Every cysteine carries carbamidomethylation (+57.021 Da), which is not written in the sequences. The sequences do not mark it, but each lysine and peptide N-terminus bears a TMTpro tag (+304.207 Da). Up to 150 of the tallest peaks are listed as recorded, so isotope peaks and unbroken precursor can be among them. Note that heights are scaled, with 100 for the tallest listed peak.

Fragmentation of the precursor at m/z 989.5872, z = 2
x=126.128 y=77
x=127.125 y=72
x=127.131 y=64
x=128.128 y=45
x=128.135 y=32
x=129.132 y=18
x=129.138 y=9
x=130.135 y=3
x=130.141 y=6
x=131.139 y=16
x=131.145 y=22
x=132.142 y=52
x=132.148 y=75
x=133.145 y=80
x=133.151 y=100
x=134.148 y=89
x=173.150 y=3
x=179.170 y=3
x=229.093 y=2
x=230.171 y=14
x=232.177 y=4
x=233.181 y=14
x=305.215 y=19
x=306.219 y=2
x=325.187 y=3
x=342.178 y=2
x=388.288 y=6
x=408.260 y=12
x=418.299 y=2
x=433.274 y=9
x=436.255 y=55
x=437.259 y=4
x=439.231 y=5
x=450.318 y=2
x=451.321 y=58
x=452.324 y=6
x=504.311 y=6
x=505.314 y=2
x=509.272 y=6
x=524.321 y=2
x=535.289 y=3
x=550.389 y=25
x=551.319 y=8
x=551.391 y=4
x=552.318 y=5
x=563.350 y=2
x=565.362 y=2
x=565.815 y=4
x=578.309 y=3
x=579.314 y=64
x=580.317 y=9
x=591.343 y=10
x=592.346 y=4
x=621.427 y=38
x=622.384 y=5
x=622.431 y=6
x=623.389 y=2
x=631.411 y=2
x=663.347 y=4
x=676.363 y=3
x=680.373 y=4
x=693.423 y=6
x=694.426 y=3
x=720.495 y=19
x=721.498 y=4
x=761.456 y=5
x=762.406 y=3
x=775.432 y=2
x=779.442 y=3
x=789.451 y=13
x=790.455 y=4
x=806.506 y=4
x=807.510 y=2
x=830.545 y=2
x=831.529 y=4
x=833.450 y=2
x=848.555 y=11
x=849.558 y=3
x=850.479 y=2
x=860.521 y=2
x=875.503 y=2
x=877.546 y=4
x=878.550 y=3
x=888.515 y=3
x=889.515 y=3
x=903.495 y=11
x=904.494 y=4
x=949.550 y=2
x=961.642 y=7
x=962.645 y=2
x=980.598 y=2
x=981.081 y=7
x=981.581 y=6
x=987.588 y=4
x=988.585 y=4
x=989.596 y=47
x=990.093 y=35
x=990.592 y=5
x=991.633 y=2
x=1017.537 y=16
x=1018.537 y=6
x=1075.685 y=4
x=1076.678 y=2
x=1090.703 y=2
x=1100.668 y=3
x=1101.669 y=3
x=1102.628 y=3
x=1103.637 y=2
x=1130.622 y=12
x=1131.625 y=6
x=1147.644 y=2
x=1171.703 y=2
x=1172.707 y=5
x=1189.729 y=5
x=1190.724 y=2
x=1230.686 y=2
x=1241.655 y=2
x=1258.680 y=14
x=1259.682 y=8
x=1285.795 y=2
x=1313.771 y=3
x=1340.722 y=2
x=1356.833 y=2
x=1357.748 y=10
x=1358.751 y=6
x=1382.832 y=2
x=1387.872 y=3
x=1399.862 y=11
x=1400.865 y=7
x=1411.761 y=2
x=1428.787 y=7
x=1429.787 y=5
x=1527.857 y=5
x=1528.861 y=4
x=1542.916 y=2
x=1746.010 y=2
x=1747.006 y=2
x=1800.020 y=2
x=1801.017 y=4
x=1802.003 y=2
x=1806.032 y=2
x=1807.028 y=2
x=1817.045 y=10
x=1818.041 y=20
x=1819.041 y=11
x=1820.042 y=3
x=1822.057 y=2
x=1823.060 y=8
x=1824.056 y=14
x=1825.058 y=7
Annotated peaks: y1+ +K = 451.321; y2+ +V = 550.389; y3+ +A = 621.427; y4+ +V = 720.495; y5+ +Q = 848.555; y6+ +L = 961.642; y7+ +N = 1075.685; y8+ +N = 1189.729; y10+ +PL = 1399.862; y11+ +E[+14.0157] = 1542.916; b1+ +M = 436.255; b2+ +E[+14.0157] = 579.314; b3+ +P = 676.363; b4+ +L = 789.451; b5+ +N = 903.495; b6+ +N = 1017.537; b7+ +L = 1130.622; b8+ +Q = 1258.680; b9+ +V = 1357.748; b10+ +A = 1428.787; b11+ +V = 1527.857; y5-NH3+ = 831.529; y8-NH3+ = 1172.707; y10-NH3+ = 1382.832; b8-NH3+ = 1241.655; b9-NH3+ = 1340.722; b10-NH3+ = 1411.761; a1+ = 408.260; a2+ = 551.319; a4+ = 761.456; a5+ = 875.503; a7+ = 1102.628; a8+ = 1230.686; parent-NH3++ = 981.081; internal-NN = 229.093; internal-PLN = 325.187; internal-LNN = 342.178; internal-PLNN = 439.231; internal-PLNNL = 552.318; internal-PLNNLQ = 680.373; cleaved tag = 305.215; tag reporter = 126.128; tag reporter = 127.125; tag reporter = 127.131; tag reporter = 128.128; tag reporter = 128.135; tag reporter = 129.132; tag reporter = 129.138; tag reporter = 130.135; tag reporter = 130.141; tag reporter = 131.139; tag reporter = 131.145; tag reporter = 132.142; tag reporter = 132.148; tag reporter = 133.145; tag reporter = 133.151; tag reporter = 134.148; cleaved tag isotope = 306.219; b1+ isotope = 437.259; y1+ isotope = 452.324; y2+ isotope = 551.391; b2+ isotope = 580.317; y3+ isotope = 622.431; y4+ isotope = 721.498; b4+ isotope = 790.455; y5+ isotope = 849.558; b5+ isotope = 904.494; y6+ isotope = 962.645; parent-NH3++ isotope = 981.581; b6+ isotope = 1018.537; a7+ isotope = 1103.637; b7+ isotope = 1131.625; y8+ isotope = 1190.724; b8+ isotope = 1259.682; b9+ isotope = 1358.751; y10+ isotope = 1400.865; b10+ isotope = 1429.787; b11+ isotope = 1528.861
Shortlist: {"ME[+14.0157]PLNNLQVAVK": "probable"}
PTMs: methylation on E2; Precursor mass error: +1.0 ppm; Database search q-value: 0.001; Neutral mass: 1977.160 Da; Residues the ladder does not order: none

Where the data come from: The sample originates from Homo sapiens. Sample conditions: material: cells; health: childhood B cell precursor acute lymphoblastic leukemia; extract: soluble protein after heat treatment; fraction: 56. Cleavage enzyme: trypsin. Measured on Q Exactive HF (HCD).